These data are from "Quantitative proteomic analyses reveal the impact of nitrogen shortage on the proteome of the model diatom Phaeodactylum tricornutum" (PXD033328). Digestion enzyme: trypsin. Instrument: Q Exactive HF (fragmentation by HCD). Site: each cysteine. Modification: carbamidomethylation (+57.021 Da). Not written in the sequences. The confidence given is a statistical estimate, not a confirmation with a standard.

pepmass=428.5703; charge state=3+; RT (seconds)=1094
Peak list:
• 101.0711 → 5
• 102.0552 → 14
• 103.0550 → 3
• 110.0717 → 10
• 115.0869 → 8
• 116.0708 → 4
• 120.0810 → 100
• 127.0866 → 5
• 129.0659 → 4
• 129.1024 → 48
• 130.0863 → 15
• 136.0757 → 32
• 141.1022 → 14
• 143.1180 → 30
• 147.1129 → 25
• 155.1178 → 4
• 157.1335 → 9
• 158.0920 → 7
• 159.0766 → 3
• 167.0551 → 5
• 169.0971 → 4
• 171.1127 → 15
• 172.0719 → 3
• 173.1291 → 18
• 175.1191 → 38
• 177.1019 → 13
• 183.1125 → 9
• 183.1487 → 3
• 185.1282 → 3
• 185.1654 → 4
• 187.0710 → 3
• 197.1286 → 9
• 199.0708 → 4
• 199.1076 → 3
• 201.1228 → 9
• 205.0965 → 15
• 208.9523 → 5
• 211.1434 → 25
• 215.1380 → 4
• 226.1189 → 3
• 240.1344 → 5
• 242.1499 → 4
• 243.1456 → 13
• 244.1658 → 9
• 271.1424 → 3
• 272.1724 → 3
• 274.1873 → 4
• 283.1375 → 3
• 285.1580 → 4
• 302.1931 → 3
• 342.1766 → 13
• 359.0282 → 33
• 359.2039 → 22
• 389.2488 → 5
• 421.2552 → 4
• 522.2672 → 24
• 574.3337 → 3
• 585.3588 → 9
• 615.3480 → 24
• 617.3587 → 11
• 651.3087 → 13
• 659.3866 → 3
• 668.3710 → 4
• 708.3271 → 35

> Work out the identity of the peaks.
147.1129 (y1 +K); 389.2488 (y3 +NK); 615.3480 (y5 +PE); 171.1127 (b2 +AV); 285.1580 (b4 +GG); 342.1766 (b5 +G); 129.1024 (y1-H2O); 130.0863 (y1-NH3); 143.1180 (a2); 102.0552 (imm(E))

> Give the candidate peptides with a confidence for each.
- AVGGGVLDPENKK, probability 0.99

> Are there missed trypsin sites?
The missed-cleavage count is 1, with no cut after K12.

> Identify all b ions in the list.
b2, b4 and b5.

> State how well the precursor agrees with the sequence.
Calculation gives m/z 428.5700, hence an error of +0.7 ppm.